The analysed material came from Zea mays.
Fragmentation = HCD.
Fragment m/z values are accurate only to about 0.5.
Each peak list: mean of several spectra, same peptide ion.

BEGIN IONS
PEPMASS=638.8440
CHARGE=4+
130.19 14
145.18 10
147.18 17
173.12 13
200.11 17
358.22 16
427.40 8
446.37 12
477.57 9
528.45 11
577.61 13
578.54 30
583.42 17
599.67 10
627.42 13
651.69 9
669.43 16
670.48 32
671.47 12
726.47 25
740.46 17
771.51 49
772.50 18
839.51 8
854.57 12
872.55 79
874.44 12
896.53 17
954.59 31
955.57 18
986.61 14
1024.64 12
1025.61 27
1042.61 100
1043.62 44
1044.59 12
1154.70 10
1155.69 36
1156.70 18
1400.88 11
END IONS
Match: GAATLVM[Oxidation]HTALAPFLGLTTSHEAVK
Reliability: confident, 99%
Modified residues: oxidation on M7 | Elemental formula: C114H186N30O34S | Matched intensity: 66%
Annotation:
- y1-NH3, 130.19
- y1, 147.18
- b3, 200.11
- y4, 446.37
- b12 2+, 577.61
- y11 2+, 578.54
- y5, 583.42
- y6, 670.48
- y6 isotope, 671.47
- y7, 771.51
- y7 isotope, 772.50
- y8-H2O, 854.57
- y8, 872.55
- y10-H2O, 1024.64
- y10-NH3, 1025.61
- y10, 1042.61
- y10 isotope, 1043.62
- y11, 1155.69
- y11 isotope, 1156.70